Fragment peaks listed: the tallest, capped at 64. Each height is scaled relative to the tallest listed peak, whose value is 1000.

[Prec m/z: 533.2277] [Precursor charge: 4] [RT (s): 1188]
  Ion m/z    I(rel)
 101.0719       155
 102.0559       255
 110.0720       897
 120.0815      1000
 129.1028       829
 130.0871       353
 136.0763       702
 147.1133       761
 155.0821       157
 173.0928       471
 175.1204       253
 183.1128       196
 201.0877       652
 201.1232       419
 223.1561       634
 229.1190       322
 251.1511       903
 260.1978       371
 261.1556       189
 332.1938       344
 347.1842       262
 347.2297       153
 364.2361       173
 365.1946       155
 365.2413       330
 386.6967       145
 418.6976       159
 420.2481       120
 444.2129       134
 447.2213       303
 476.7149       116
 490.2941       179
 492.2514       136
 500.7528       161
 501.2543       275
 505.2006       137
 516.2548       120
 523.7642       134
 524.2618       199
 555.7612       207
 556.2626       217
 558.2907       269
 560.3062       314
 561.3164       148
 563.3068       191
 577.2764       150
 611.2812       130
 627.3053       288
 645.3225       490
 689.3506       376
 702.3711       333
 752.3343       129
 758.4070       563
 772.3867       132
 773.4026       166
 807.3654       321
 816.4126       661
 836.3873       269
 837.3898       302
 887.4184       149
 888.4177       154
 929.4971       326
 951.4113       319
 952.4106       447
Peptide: M(+15.99)EIDDGTSAWGDPSNYNNK (probable, 90%)
Calculated monoisotopic mass: 2128.8644 Da
Precursor mass error: +8.1 ppm
Intensity explained: 20%
From protein: Trinucleotide repeat-containing gene 6C protein (TNRC6C, Q9HCJ0)
Position in protein: 932-950
Species: Homo sapiens
Stretches of unproven order: M1-D4, D5-G11, P13-N17
Peak identities: 129.10 -> y1-H2O+ | 147.11 -> y1+ | 136.08 -> Imm-Y | 130.09 -> y1-NH3+ | 951.41 -> y8+ | 836.39 -> y7+ | 102.06 -> Imm-E | 261.16 -> y2+ | 418.70 -> y7++ | 505.20 -> b4+
Further peaks fit a co-eluting peptide: HLNPDTELK (2+), giving 251.15 -> b2+ | 260.20 -> y2+ | 365.19 -> b3+ | 577.28 -> b5+ | 702.37 -> y6+ | 807.37 -> b7+ | 816.41 -> y7+ | 929.50 -> y8+

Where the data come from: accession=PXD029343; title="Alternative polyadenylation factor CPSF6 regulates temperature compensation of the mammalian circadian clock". The analysed material came from Homo sapiens. Recorded for this sample: strain: U-2 OS; material: cells. Digestion enzyme: trypsin. Instrument and fragmentation method: Q Exactive HF, HCD.